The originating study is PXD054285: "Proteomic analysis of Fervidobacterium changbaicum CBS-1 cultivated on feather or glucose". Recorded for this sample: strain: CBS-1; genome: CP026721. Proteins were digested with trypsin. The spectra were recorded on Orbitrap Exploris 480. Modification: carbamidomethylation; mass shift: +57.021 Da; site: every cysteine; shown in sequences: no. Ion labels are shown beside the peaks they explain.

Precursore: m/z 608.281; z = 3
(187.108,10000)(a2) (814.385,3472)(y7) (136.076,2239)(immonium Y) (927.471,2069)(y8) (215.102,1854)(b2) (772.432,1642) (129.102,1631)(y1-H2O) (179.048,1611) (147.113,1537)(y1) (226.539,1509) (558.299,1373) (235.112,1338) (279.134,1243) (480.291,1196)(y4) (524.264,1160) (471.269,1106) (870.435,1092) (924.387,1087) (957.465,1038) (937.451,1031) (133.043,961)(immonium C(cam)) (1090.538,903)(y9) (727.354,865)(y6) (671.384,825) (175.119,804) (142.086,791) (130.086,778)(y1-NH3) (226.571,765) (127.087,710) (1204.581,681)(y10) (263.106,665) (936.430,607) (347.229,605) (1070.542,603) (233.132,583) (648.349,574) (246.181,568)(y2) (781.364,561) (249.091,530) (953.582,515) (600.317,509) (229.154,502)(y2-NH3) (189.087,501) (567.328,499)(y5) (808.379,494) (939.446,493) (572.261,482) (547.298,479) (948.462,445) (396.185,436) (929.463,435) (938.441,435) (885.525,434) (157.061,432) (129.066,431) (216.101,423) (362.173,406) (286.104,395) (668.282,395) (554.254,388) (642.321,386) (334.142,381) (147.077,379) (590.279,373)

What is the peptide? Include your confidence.
DVSSETNYLSCSPHVK
Chance of being right: 99%
Not ruled out: none